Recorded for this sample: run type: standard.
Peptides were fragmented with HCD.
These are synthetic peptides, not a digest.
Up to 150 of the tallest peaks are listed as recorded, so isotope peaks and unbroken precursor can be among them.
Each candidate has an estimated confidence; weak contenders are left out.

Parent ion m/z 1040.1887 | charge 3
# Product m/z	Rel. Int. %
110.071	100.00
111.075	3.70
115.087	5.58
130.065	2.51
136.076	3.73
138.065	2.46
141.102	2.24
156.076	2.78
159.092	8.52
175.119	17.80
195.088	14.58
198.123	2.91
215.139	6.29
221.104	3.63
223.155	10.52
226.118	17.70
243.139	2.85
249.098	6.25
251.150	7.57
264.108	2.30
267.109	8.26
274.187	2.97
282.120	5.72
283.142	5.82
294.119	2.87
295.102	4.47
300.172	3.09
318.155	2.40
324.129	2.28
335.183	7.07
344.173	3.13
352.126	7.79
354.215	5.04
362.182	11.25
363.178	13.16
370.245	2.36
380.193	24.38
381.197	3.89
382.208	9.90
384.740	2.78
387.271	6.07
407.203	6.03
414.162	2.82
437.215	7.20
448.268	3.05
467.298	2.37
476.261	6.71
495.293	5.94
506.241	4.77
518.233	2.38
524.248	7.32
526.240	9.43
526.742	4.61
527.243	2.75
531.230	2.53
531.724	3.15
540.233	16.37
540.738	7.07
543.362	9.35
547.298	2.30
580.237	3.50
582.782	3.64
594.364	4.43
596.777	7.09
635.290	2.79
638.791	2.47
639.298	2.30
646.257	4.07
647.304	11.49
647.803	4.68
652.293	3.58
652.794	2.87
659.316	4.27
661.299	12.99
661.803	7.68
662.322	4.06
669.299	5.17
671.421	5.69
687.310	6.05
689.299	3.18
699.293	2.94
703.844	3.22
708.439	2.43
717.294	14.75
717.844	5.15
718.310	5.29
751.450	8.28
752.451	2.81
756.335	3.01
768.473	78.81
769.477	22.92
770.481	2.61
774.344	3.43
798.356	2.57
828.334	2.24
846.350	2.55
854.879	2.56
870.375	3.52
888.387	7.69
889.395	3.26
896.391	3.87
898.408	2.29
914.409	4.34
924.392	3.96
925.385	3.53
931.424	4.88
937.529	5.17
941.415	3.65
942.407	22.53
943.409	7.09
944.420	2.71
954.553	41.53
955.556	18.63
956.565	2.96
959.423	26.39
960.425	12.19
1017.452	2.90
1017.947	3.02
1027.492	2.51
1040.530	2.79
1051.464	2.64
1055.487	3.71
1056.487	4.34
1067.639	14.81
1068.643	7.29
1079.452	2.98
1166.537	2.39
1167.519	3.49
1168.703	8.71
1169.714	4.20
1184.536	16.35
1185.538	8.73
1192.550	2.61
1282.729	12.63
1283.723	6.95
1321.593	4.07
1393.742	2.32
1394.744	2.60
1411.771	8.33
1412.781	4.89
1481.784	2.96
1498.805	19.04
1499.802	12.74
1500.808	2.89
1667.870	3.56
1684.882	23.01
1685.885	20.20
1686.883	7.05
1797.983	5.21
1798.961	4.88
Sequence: LEHGSYSNAPQHIWSENTIWPQGVLVR - 0.99
Modifications: none
Precursor mass error: +0.7 ppm
Matched intensity: 74%
Measured neutral mass: 3117.544 Da
Residues whose order the peaks leave open: L1-H3, P10-Q11, N17-T18, G23-V24
Peaks accounted for: 110.071 imm. H | 768.473 y7 | 954.553 y8 | 959.423 b9 | 380.193 b3 | 1684.882 y14 | 769.477 y7 isotope | 1685.885 y14 isotope | 1498.805 y13 | 955.556 y8 isotope | 175.119 y1 | 226.118 internal PQ | 1184.536 b11 | 1067.639 y9 | 195.088 internal HG | 363.178 internal PQH | 661.299 b12 2+ | 1499.802 y13 isotope | 1282.729 y11 | 960.425 b9 isotope | 362.182 b3-H2O | 223.155 internal HI-CO | 382.208 internal PQGV | 543.362 y5 | 1185.538 b11 isotope | 159.092 imm. W | 1411.771 y12 | 751.450 y7-NH3 | 267.109 internal EH | 888.387 b8 | 661.803 b12 2+ isotope | 251.150 internal HI | 524.248 b5 | 1068.643 y9 isotope | 437.215 b4 | 1686.883 y14 2nd isotope | 1283.723 y11 isotope | 476.261 internal PQHI | 215.139 a2 | 249.098 internal EH-H2O | 387.271 y3 | 687.310 b6 | 495.293 internal PQGVL | 283.142 internal NAP | 282.120 internal HGS | 671.421 y6 | 1797.983 y15 | 669.299 b6-H2O | 937.529 y8-NH3 | 717.844 b13 2+ | 1412.781 y12 isotope | 931.424 a9 | 506.241 b5-H2O | 594.364 internal PQGVLV | 659.316 a6 | 1321.593 b12 | 381.197 b3 isotope | 136.076 imm. Y | 111.075 imm. H isotope | 941.415 b9-H2O | 652.293 b12-H2O 2+ | 1667.870 y14-NH3 | 870.375 b8-H2O | 1167.519 b11-NH3 | 774.344 b7 | 889.395 b8 isotope | 300.172 internal IW | 1017.947 b18-H2O 2+ isotope | 756.335 b7-H2O | 274.187 y2 | 1481.784 y13-NH3 | 956.565 y8 2nd isotope | 198.123 internal PQ-CO | 1017.452 b18-H2O 2+ | 1500.808 y13 2nd isotope | 652.794 b12-H2O 2+ isotope | 752.451 y7-NH3 isotope | 384.740 y7 2+ | 770.481 y7 2nd isotope | 1394.744 y12-NH3 | 370.245 y3-NH3 | 264.108 internal HGS-H2O | 324.129 internal EHG